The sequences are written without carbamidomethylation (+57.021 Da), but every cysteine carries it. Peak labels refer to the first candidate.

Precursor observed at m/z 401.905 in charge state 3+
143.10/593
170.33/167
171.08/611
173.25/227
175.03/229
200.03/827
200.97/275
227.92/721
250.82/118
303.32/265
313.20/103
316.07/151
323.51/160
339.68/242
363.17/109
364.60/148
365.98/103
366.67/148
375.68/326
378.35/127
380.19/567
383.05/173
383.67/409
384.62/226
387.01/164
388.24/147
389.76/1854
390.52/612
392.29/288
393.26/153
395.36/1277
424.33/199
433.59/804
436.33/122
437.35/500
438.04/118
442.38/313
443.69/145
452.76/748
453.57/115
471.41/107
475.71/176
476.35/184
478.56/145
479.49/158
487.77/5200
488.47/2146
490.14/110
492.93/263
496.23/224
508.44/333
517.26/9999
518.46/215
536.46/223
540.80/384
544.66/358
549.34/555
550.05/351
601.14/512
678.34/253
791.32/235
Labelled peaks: y4+ = 433.59, y7+ = 678.34, y8+ = 791.32, y9++ = 452.76, y10++ = 517.26, b2+ = 171.08, b4-H2O+ = 395.36, a2+ = 143.10
Proposed sequence: GIEIISTGGTKK - firm
Elemental formula: C52H94N14O18 | Calculated monoisotopic mass: 1202.6871 Da | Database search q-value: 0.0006 | Organism: Trichococcus patagoniensis | Measured neutral mass: 1202.693 Da

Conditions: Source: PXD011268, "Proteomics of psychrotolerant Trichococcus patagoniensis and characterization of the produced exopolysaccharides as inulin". The sample was taken from Trichococcus patagoniensis. The peptides result from digestion with trypsin. Spectra were acquired by CID fragmentation; the instrument was LTQ Orbitrap. MS2 resolution: low (0.5 m/z tolerance).